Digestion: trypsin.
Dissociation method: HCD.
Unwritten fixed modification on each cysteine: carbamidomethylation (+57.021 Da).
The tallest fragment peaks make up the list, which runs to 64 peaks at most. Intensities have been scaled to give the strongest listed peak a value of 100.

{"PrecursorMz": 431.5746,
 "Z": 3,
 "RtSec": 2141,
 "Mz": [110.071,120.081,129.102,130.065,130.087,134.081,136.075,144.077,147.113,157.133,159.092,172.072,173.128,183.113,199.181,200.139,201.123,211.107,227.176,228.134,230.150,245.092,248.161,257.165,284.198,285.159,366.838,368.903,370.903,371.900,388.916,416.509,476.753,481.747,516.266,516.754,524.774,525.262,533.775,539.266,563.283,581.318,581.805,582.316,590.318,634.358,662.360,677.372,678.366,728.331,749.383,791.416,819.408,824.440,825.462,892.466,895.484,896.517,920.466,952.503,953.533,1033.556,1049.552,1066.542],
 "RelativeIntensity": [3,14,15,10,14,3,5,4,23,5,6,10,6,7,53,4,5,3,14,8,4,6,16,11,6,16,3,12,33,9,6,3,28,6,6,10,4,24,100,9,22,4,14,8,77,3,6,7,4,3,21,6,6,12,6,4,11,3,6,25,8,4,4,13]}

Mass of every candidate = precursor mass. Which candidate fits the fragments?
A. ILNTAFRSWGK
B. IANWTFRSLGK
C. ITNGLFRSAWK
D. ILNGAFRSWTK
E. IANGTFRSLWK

Option D, ILNGAFRSWTK.

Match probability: 99%
Fragment ions:
120.081  imm(F)
129.102  y1-18
130.087  y1-17
144.077  int(NG-28)
147.113  y1
159.092  imm(W)
172.072  int(NG)
199.181  a2
200.139  int(LN-28)
227.176  b2
228.134  int(LN)
230.150  y2-18
248.161  y2
476.753  y8^2+
524.774  y9-18^2+
525.262  y9-17^2+
533.775  y9^2+
581.318  y10-18^2+
581.805  y10-17^2+
590.318  y10^2+
677.372  y5
824.440  y6
895.484  y7
952.503  y8
1066.542  y9